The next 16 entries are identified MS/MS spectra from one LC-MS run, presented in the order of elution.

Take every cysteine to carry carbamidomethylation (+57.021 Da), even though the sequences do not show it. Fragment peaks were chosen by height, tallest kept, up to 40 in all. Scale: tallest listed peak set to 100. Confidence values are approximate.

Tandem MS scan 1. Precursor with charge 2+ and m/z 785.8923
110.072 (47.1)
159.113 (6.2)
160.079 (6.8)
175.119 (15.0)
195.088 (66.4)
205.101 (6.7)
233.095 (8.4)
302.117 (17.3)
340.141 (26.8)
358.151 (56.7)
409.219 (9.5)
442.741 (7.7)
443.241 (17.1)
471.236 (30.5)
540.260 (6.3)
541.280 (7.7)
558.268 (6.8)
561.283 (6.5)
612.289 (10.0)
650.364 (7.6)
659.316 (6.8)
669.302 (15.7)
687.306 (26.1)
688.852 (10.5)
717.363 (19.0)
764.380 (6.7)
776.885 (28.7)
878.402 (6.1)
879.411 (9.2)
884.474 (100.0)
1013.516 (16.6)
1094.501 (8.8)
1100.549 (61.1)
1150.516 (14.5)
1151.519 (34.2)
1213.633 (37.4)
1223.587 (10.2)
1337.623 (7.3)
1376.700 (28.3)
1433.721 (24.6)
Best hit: HGYISEPHAAVAYR
Match confidence: 99%
Alternative assignments: none
Chemical formula: C71H103N21O20
Explained intensity: 80%
Measured neutral mass: 1569.770 Da
Assignments: [(884.47, "y8"), (195.09, "b2"), (1100.55, "y10"), (358.15, "b3"), (110.07, "imm H"), (1213.63, "y11"), (471.24, "b4"), (776.89, "prec-H2O^2"), (1376.70, "y12"), (340.14, "b3-H2O"), (687.31, "b6"), (1433.72, "y13"), (717.36, "y13^2"), (443.24, "a4"), (1013.52, "y9"), (669.30, "b6-H2O"), (175.12, "y1"), (688.85, "y12^2"), (409.22, "y3"), (442.74, "y8^2"), (650.36, "y6"), (558.27, "b5"), (659.32, "a6"), (540.26, "b5-H2O")]

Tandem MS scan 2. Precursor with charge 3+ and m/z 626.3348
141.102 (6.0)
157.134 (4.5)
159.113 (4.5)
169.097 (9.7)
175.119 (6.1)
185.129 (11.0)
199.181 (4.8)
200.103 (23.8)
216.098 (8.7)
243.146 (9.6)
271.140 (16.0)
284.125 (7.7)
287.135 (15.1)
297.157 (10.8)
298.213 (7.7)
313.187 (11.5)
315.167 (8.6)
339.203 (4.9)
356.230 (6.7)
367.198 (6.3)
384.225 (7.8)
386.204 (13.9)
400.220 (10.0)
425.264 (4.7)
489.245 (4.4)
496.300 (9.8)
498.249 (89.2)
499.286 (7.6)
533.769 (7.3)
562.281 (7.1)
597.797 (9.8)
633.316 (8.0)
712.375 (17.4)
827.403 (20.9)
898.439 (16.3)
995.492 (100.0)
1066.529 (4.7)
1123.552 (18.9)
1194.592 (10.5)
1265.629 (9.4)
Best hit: VSQALIAAGAPADSEAHIR
Match confidence: 99%
Alternative assignments: none
Chemical formula: C80H133N25O27
Explained intensity: 92%
Measured neutral mass: 1875.983 Da
Assignments: [(995.49, "y9"), (498.25, "y9^2"), (200.10, "int QA"), (827.40, "y7"), (1123.55, "y11"), (712.38, "y6"), (898.44, "y8"), (271.14, "int AAGA"), (287.14, "int SQA"), (386.20, "b4"), (313.19, "int QAL"), (185.13, "int AL"), (297.16, "b3-H2O"), (1194.59, "y12"), (400.22, "int SQAL"), (496.30, "y4"), (597.80, "y12^2"), (169.10, "b2-H2O"), (1265.63, "y13"), (216.10, "int SQ"), (315.17, "b3"), (633.32, "y13^2"), (284.13, "int PAD"), (298.21, "int ALI"), (499.29, "b5"), (533.77, "y10^2"), (562.28, "y11^2"), (175.12, "y1"), (425.26, "y3"), (1066.53, "y10"), (159.11, "a2"), (157.13, "int AL-CO"), (489.25, "y9-H2O^2")]

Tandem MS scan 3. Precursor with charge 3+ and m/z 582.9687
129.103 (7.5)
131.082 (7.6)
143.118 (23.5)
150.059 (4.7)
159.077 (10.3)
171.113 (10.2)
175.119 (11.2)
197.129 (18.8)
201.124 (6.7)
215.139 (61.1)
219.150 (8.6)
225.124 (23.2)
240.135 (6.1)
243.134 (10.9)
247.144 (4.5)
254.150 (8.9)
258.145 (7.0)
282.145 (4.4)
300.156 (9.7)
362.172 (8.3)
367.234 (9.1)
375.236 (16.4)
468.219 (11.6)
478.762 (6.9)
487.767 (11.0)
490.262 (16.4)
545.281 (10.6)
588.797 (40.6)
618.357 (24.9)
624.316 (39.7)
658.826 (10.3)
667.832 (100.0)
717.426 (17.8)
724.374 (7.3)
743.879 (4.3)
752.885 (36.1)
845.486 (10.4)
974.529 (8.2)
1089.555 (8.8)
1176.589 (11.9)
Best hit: ELGLSASDEQVKDSIR
Match confidence: 99%
Alternative assignments: none
Chemical formula: C72H123N21O29
Explained intensity: 87%
Measured neutral mass: 1745.884 Da
Assignments: [(667.83, "y12^2"), (215.14, "a2"), (588.80, "y10^2"), (624.32, "y11^2"), (752.89, "y14^2"), (618.36, "y5"), (143.12, "int LG-CO"), (225.12, "b2-H2O"), (717.43, "y6"), (490.26, "y4"), (375.24, "y3"), (1176.59, "y10"), (175.12, "y1"), (487.77, "y8^2"), (243.13, "b2"), (545.28, "y9^2"), (845.49, "y7"), (658.83, "y12-H2O^2"), (159.08, "int SA"), (171.11, "int LG"), (300.16, "b3"), (1089.56, "y9"), (974.53, "y8"), (131.08, "int SA-CO"), (724.37, "y13^2"), (258.15, "int GLS"), (478.76, "y8-H2O^2"), (201.12, "int LS"), (240.14, "int GLS-H2O"), (282.15, "b3-H2O"), (743.88, "y14-H2O^2")]

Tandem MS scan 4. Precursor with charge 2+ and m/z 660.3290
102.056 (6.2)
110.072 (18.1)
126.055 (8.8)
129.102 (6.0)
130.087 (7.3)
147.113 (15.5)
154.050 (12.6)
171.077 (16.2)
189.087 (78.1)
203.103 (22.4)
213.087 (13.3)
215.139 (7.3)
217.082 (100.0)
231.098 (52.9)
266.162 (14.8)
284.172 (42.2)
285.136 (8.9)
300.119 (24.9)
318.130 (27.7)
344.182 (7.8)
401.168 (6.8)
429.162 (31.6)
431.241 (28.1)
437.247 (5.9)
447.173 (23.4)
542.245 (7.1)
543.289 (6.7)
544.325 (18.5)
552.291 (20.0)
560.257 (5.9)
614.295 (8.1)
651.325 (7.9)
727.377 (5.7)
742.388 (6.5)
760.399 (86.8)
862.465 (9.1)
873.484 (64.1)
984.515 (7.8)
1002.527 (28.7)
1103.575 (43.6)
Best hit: SETEITDIFHK
Match confidence: 99%
Alternative assignments: none
Chemical formula: C58H90N14O21
Explained intensity: 93%
Measured neutral mass: 1318.643 Da
Assignments: [(217.08, "b2"), (760.40, "y6"), (189.09, "a2"), (873.48, "y7"), (231.10, "int ET"), (1103.58, "y9"), (284.17, "y2"), (429.16, "b4-H2O"), (1002.53, "y8"), (431.24, "y3"), (318.13, "b3"), (300.12, "b3-H2O"), (447.17, "b4"), (203.10, "int ET-CO"), (552.29, "y9^2"), (544.33, "y4"), (110.07, "imm H"), (147.11, "y1"), (266.16, "y2-H2O"), (213.09, "int ET-H2O"), (285.14, "int FH"), (651.33, "prec-H2O^2"), (344.18, "int TEI"), (984.52, "y8-H2O"), (130.09, "y1-NH3"), (215.14, "int IT"), (542.25, "b5-H2O"), (543.29, "y9-H2O^2"), (742.39, "y6-H2O"), (102.06, "imm E"), (129.10, "y1-H2O"), (437.25, "y7^2"), (560.26, "b5")]

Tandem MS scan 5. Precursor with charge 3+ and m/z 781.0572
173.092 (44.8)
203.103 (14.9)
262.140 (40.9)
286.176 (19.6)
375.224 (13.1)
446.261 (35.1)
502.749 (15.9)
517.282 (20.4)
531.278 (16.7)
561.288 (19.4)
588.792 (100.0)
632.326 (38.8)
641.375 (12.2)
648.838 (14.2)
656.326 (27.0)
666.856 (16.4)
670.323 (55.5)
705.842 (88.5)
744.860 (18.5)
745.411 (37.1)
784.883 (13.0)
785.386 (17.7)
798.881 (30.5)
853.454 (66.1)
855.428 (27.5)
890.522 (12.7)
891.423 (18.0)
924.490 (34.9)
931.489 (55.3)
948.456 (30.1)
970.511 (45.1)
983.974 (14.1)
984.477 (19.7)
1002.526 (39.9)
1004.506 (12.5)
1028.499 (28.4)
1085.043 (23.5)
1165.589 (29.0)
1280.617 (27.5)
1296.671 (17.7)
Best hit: TALAQRPDAHDYAWLADALDK
Match confidence: 99%
Alternative assignments: none
Chemical formula: C104H157N29O33
Explained intensity: 80%
Measured neutral mass: 2340.150 Da
Assignments: [(588.79, "b11^2"), (705.84, "b13^2"), (853.45, "b8"), (670.32, "b12^2"), (931.49, "y8"), (173.09, "b2"), (262.14, "y2"), (1002.53, "y9"), (632.33, "y6"), (745.41, "y7"), (446.26, "y4"), (924.49, "b9"), (798.88, "b14^2"), (948.46, "b17^2"), (1165.59, "y10"), (1028.50, "y18^2"), (855.43, "b15^2"), (1280.62, "y11"), (1085.04, "y19^2"), (984.48, "b18^2 M+1"), (286.18, "b3"), (561.29, "y5"), (744.86, "y13^2"), (531.28, "b10^2"), (983.97, "b18^2"), (375.22, "y3"), (641.38, "b6")]

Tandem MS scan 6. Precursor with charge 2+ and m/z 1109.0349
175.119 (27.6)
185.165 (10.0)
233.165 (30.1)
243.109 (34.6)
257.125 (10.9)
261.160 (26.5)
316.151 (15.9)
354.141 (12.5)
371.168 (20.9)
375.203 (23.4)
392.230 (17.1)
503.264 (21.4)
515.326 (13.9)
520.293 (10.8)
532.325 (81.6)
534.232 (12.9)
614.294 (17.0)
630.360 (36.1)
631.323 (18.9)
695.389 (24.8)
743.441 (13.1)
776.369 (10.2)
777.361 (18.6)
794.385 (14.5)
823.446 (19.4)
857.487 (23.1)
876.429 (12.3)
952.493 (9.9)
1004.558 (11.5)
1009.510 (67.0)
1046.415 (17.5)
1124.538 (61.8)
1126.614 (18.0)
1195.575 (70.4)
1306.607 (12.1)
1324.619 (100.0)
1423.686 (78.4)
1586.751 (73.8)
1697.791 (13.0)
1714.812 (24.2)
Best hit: FLNQQYVEADGEQYPFIR
Match confidence: 99%
Alternative assignments: none
Chemical formula: C102H145N25O31
Explained intensity: 82%
Measured neutral mass: 2216.055 Da
Assignments: [(1324.62, "y11"), (532.33, "y4"), (1423.69, "y12"), (1586.75, "y13"), (1195.58, "y10"), (1009.51, "y8"), (1124.54, "y9"), (243.11, "int NQ"), (233.17, "a2"), (175.12, "y1"), (261.16, "b2"), (695.39, "y5"), (1714.81, "y14"), (375.20, "b3"), (503.26, "b4"), (371.17, "int NQQ"), (823.45, "y6"), (631.32, "b5"), (777.36, "b6-NH3"), (614.29, "b5-NH3"), (794.39, "b6"), (1697.79, "y14-NH3"), (534.23, "int NQQY"), (876.43, "b7-NH3"), (1306.61, "y11-H2O"), (257.13, "int QQ"), (776.37, "b6-H2O"), (952.49, "y7")]

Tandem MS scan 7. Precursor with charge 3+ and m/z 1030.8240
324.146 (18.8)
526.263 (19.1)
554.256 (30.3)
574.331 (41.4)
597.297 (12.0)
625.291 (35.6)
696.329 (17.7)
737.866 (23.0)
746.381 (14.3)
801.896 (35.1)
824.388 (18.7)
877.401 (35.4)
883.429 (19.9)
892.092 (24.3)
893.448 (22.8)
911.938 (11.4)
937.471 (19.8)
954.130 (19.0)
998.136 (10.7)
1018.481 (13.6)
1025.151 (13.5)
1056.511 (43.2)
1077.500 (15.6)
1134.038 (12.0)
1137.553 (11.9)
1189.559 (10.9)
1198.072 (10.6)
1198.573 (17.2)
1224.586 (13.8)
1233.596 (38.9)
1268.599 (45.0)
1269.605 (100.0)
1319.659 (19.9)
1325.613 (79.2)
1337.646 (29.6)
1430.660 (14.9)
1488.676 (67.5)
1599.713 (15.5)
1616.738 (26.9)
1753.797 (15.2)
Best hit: VMWHAAQIAESIHQYGPDYGFDATINR
Match confidence: 99%
Alternative assignments: none
Chemical formula: C139H200N38O41S
Explained intensity: 82%
Measured neutral mass: 3089.450 Da
Assignments: [(1325.61, "y12"), (1488.68, "y13"), (1268.60, "y11"), (1056.51, "y9"), (574.33, "y5"), (1233.60, "y22^2"), (625.29, "b5"), (877.40, "y15^2"), (801.90, "b14^2"), (554.26, "b4"), (1616.74, "y14"), (892.09, "y24^3"), (737.87, "b13^2"), (893.45, "y8"), (883.43, "b15^2"), (1319.66, "b12-H2O"), (937.47, "b8"), (526.26, "a4"), (954.13, "y25^3"), (324.15, "int WH"), (824.39, "b7"), (696.33, "b6"), (1198.57, "y21^2 M+1"), (1077.50, "y19^2"), (1599.71, "y14-NH3"), (1753.80, "y15"), (1224.59, "b11"), (1025.15, "prec-NH3^3"), (597.30, "a5"), (1134.04, "y20^2"), (1137.55, "b10"), (911.94, "b16^2"), (1189.56, "y21-NH3^2"), (1198.07, "y21^2")]

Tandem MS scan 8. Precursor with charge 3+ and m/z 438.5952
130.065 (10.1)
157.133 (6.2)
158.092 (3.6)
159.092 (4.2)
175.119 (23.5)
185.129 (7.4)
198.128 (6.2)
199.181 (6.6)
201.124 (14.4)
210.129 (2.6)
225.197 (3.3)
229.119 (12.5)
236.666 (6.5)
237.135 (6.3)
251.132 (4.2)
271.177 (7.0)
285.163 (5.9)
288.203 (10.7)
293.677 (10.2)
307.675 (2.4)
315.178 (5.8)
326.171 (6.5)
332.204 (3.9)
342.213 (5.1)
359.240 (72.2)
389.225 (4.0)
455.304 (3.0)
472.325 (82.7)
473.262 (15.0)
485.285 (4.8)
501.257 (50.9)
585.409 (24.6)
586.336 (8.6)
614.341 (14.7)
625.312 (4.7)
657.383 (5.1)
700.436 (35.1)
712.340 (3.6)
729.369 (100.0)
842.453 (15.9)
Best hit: RTGWLDIIAIR
Match confidence: 99%
Alternative assignments: none
Chemical formula: C60H100N18O15
Explained intensity: 86%
Measured neutral mass: 1312.764 Da
Assignments: [(729.37, "b6"), (472.33, "y4"), (359.24, "y3"), (501.26, "b4"), (700.44, "y6"), (585.41, "y5"), (175.12, "y1"), (842.45, "b7"), (473.26, "a4"), (614.34, "b5"), (201.12, "int LD-CO"), (229.12, "int LD"), (288.20, "y2"), (185.13, "int IA"), (271.18, "y2-NH3"), (236.67, "y4^2"), (157.13, "int IA-CO"), (315.18, "b3"), (342.21, "y3-NH3"), (657.38, "prec^2"), (251.13, "b4^2"), (159.09, "imm W"), (712.34, "b6-NH3"), (158.09, "b3^2"), (307.68, "b5^2")]

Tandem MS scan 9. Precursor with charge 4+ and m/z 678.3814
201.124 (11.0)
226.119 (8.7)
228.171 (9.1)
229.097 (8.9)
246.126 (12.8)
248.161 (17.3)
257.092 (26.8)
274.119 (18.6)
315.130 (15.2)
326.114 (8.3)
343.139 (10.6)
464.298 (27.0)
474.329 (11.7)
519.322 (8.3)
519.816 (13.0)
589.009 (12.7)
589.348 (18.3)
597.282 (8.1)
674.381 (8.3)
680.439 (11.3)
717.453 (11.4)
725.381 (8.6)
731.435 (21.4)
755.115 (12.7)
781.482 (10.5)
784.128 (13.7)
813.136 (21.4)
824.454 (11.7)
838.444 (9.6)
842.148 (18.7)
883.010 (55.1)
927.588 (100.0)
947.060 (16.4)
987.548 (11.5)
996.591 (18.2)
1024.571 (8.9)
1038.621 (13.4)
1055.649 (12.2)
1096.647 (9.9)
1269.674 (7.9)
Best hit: WSSSASIVKPQLEEIQPLKDILTK
Match confidence: 99%
Alternative assignments: none
Chemical formula: C123H204N30O38
Explained intensity: 79%
Measured neutral mass: 2709.496 Da
Assignments: [(927.59, "y8"), (883.01, "y15^2"), (464.30, "y8^2"), (813.14, "y22^3"), (731.44, "y19^3"), (842.15, "y23^3"), (274.12, "b2"), (589.35, "y15^3 M+1"), (996.59, "y17^2"), (248.16, "y2"), (947.06, "y16^2"), (784.13, "y21^3"), (1038.62, "y9-NH3"), (519.82, "y9-NH3^2"), (246.13, "a2"), (589.01, "y15^3"), (755.12, "y20^3"), (1055.65, "y9"), (474.33, "y4"), (717.45, "y6"), (680.44, "int PLKDIL"), (201.12, "int SI"), (343.14, "b3-H2O"), (1096.65, "y19^2"), (228.17, "int VK"), (226.12, "int PQ"), (519.32, "y9-H2O^2"), (597.28, "int PQLEE")]

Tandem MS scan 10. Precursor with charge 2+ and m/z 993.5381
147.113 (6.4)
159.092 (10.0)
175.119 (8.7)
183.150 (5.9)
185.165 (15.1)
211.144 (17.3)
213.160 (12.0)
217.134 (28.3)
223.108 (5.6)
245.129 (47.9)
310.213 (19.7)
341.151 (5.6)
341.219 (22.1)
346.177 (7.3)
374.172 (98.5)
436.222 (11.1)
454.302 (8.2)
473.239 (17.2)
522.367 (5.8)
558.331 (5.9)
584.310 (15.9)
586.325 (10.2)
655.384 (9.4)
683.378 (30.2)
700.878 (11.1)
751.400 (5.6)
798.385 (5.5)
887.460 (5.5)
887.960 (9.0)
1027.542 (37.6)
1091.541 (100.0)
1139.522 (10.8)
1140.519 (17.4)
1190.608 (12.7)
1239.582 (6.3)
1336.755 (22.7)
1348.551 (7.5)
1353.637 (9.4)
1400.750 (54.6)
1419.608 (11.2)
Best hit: VLPFEPLVPNETTIAAM(+15.99)K
Match confidence: 99%
Alternative assignments: none
Chemical formula: C91H148N20O27S
Explained intensity: 80%
Measured neutral mass: 1985.062 Da
Assignments: [(1091.54, "y10"), (374.17, "int PFE"), (1400.75, "y13"), (245.13, "int PF"), (1027.54, "y10-CH4SO"), (683.38, "b6"), (217.13, "int PF-CO"), (1336.76, "y13-CH4SO"), (310.21, "b3"), (211.14, "int LP"), (584.31, "int PFEPL"), (185.17, "a2"), (1190.61, "y11"), (213.16, "b2"), (436.22, "y4"), (700.88, "y13^2"), (586.33, "b5"), (655.38, "a6"), (887.96, "y16^2 M+1"), (147.11, "y1"), (183.15, "int LP-CO"), (558.33, "a5"), (751.40, "y7"), (341.15, "int PNE"), (887.46, "y16^2")]

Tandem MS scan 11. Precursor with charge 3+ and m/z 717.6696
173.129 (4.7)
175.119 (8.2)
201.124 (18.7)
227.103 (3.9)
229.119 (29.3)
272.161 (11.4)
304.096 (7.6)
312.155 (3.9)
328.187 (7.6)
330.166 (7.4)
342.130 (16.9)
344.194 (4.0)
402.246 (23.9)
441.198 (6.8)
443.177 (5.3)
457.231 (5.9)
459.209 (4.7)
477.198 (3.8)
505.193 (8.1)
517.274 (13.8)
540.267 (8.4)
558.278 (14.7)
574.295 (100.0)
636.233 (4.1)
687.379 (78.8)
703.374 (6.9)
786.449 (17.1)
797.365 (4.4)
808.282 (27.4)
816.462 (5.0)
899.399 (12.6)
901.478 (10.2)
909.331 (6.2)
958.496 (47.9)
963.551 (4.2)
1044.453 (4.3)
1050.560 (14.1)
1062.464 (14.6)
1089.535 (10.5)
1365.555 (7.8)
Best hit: VEVETPEDYMGDVIGDLNR
Match confidence: 99%
Alternative assignments: none
Chemical formula: C91H143N23O35S
Explained intensity: 85%
Measured neutral mass: 2149.987 Da
Assignments: [(574.30, "y5"), (687.38, "y6"), (958.50, "y9"), (229.12, "b2"), (402.25, "y3"), (201.12, "a2"), (786.45, "y7"), (342.13, "int PED"), (558.28, "b5"), (1062.46, "b9"), (517.27, "y4"), (899.40, "b8"), (1089.54, "y10"), (901.48, "y8"), (540.27, "b5-H2O"), (175.12, "y1"), (505.19, "int PEDY"), (1365.56, "b12"), (328.19, "b3"), (304.10, "int MGD"), (330.17, "int VET"), (457.23, "b4"), (443.18, "int TPED"), (459.21, "int EVET"), (797.37, "y14^2"), (1044.45, "b9-H2O"), (636.23, "int PEDYM"), (344.19, "y6^2"), (227.10, "int PE"), (312.16, "int VET-H2O")]
Further peaks fit a co-eluting peptide: SLAISFILQDTAR, charge 2, m/z 717.90; its peaks: b3 272.16, y6 703.37, y7 816.46, y9 1050.56

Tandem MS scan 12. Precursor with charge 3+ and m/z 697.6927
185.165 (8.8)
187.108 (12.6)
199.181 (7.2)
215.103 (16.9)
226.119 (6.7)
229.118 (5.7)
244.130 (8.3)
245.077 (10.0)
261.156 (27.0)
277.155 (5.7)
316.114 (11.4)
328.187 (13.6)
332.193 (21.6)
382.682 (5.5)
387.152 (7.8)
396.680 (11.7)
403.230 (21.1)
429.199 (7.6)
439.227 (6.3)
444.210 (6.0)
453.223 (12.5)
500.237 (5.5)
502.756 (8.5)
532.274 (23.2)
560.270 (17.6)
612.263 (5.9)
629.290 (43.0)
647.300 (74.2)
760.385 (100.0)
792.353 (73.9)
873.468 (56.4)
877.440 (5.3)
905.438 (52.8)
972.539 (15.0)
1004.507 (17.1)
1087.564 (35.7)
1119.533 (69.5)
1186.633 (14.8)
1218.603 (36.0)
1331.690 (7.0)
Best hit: KDEAGQYLVDVILDEAANK
Match confidence: 99%
Alternative assignments: none
Chemical formula: C91H147N23O33
Explained intensity: 96%
Measured neutral mass: 2090.056 Da
Assignments: [(760.39, "y7"), (647.30, "y6"), (792.35, "b7"), (1119.53, "b10"), (873.47, "y8"), (905.44, "b8"), (629.29, "b6"), (1218.60, "b11"), (1087.56, "y10"), (261.16, "y2"), (532.27, "y5"), (332.19, "y3"), (403.23, "y4"), (560.27, "b10^2"), (1004.51, "b9"), (215.10, "int VD"), (972.54, "y9"), (1186.63, "y11"), (328.19, "int LVD"), (187.11, "int VD-CO"), (453.22, "b8^2"), (396.68, "b7^2"), (316.11, "int DEA"), (245.08, "int DE"), (502.76, "b9^2"), (244.13, "b2"), (387.15, "int DEAA"), (429.20, "int LDEA"), (1331.69, "b12"), (226.12, "b2-H2O"), (444.21, "b4"), (612.26, "b6-NH3"), (277.16, "int YL"), (229.12, "int LD"), (877.44, "a8")]

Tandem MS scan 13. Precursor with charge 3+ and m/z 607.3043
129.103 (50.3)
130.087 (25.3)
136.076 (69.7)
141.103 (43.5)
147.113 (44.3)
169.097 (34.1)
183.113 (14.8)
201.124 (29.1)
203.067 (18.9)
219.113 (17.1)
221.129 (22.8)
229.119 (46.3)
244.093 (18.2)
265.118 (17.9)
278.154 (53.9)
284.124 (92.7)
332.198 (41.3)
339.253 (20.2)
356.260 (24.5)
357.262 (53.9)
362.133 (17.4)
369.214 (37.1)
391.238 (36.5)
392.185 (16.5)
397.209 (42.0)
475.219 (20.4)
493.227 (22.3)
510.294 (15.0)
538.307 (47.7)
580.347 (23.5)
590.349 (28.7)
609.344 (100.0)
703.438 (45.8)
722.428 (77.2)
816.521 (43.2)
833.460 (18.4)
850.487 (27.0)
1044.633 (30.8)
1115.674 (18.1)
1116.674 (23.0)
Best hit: LDYTFSDQQLAFLMK
Match confidence: 99%
Alternative assignments: none
Chemical formula: C84H126N18O25S
Explained intensity: 56%
Measured neutral mass: 1818.891 Da
Assignments: [(609.34, "y5"), (722.43, "y6"), (136.08, "imm Y"), (278.15, "y2"), (129.10, "y1-H2O"), (538.31, "y4"), (229.12, "b2"), (147.11, "y1"), (332.20, "int LAF"), (391.24, "y3"), (201.12, "a2"), (850.49, "y7"), (130.09, "y1-NH3"), (493.23, "b4"), (475.22, "b4-H2O"), (203.07, "int SD"), (833.46, "y7-NH3"), (244.09, "int DQ"), (265.12, "int YT"), (219.11, "int AF"), (392.19, "b3")]

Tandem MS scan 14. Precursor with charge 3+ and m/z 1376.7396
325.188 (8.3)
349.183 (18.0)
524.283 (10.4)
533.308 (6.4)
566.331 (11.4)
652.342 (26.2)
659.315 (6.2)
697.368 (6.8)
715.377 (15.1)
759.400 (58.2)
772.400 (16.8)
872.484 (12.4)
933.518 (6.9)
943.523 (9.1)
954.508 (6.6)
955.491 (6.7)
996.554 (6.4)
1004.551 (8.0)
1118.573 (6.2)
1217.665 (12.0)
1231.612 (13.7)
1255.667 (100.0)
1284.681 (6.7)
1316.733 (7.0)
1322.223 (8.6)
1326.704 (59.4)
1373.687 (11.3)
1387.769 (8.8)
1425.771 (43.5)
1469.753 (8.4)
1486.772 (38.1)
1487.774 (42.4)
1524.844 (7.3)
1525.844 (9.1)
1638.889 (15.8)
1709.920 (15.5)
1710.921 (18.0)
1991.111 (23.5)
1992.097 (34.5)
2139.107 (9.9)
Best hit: ALAPQSFPAAQQYIPVQAQQPALANVVAPSQALPEAISSR
Match confidence: 90%
Alternative assignments: none
Chemical formula: C185H295N51O56
Explained intensity: 84%
Measured neutral mass: 4127.197 Da
Assignments: [(1255.67, "y12"), (1326.70, "y13"), (759.40, "y7"), (1425.77, "y14"), (1487.77, "b14 M+1"), (1486.77, "b14"), (1992.10, "y20 M+1"), (652.34, "int PVQAQQ"), (1991.11, "y20"), (1710.92, "y17 M+1"), (349.18, "y3"), (1638.89, "y16"), (1709.92, "y17"), (715.38, "b7"), (872.48, "y8"), (566.33, "int PALANV"), (1373.69, "b13"), (524.28, "int PVQAQ"), (943.52, "y9"), (1525.84, "y15 M+1"), (1469.75, "b14-NH3"), (325.19, "int PVQ"), (1524.84, "y15"), (697.37, "b7-H2O"), (954.51, "b10"), (533.31, "y5"), (659.32, "int PAAQQY")]

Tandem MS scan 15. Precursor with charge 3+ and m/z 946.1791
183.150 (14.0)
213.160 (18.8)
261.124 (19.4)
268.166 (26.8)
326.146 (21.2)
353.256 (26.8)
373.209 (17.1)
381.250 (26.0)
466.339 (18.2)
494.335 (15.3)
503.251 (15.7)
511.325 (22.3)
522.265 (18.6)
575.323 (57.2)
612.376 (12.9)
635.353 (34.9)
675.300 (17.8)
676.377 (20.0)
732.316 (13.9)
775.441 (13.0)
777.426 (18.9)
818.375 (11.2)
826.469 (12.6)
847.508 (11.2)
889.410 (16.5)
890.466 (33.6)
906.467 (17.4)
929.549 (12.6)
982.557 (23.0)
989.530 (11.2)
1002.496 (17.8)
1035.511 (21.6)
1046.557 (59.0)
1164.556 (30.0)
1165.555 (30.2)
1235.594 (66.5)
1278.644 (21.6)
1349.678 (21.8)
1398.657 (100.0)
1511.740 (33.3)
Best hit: LVVPNNPVIPYIEGDGIGVDVTPAM(+15.99)LK
Match confidence: 90%
Alternative assignments: none
Chemical formula: C129H210N30O39S
Explained intensity: 40%
Measured neutral mass: 2835.515 Da
Assignments: [(1046.56, "y10"), (575.32, "y5"), (635.35, "int PNNPVI"), (890.47, "y8"), (982.56, "y10-CH4SO"), (511.33, "y5-CH4SO"), (326.15, "int PNN"), (676.38, "y6"), (213.16, "b2"), (522.27, "int PNNPV"), (675.30, "int PYIEGD"), (503.25, "int PYIE"), (775.44, "y7"), (612.38, "y6-CH4SO"), (826.47, "y8-CH4SO"), (929.55, "b9-NH3"), (989.53, "y9")]
Further peaks fit a co-eluting peptide: LGPLLYAEEEGEVFLGR, charge 2, m/z 946.49; its peaks: b3 268.17, b4 381.25, b5 494.34, y7 777.43, y8 906.47, y9 1035.51, y10 1164.56, y11 1235.59, y12 1398.66, y13 1511.74

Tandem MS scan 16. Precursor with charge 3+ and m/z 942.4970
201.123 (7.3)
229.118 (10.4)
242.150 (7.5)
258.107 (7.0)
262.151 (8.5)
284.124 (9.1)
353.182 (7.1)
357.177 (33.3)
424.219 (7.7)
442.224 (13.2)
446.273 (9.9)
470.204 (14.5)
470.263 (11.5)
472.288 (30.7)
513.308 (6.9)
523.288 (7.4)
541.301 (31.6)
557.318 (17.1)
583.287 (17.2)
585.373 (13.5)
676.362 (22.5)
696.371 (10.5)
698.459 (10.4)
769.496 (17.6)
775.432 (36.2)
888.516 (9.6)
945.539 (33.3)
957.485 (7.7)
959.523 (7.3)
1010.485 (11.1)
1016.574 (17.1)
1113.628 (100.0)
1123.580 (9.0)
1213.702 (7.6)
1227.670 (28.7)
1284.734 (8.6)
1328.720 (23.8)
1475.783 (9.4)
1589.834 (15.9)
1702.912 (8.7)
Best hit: VEQLAPDAWIINFTNPAGIVTEAISR
Match confidence: 99%
Alternative assignments: none
Chemical formula: C128H201N33O39
Explained intensity: 79%
Measured neutral mass: 2824.469 Da
Assignments: [(1113.63, "y11"), (775.43, "y7"), (945.54, "y9"), (357.18, "b3"), (541.30, "b5"), (1227.67, "y12"), (1328.72, "y13"), (676.36, "y6"), (583.29, "int PDAWI"), (1016.57, "y10"), (557.32, "y11^2"), (1589.83, "y15"), (470.20, "int PDAW"), (470.26, "b4"), (696.37, "int PDAWII"), (229.12, "b2"), (446.27, "y4"), (888.52, "y8"), (1475.78, "y14"), (284.12, "int APD"), (1123.58, "b10"), (1702.91, "y16"), (262.15, "y2"), (242.15, "int QL"), (523.29, "b5-H2O"), (201.12, "a2"), (258.11, "int EQ"), (513.31, "a5")]
Further peaks fit a co-eluting peptide: SGSPLVIGLGVGENFLASDQLALLPVTR, charge 3, m/z 941.86; its peaks: b5 442.22, y4 472.29, y5 585.37, y6 698.46, y7 769.50

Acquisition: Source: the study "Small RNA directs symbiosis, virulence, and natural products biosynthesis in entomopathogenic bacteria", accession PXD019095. Sampled organism(s): Photorhabdus laumondii. Cell pellets lysed in deoxycholate buffer, reduced with TCEP, alkylated with chloroacetamide, trypsin digested, desalted on C18 spin columns; nanoLC C18 30 min gradient on Q Exactive Plus, label-free quantification. enzyme=trypsin.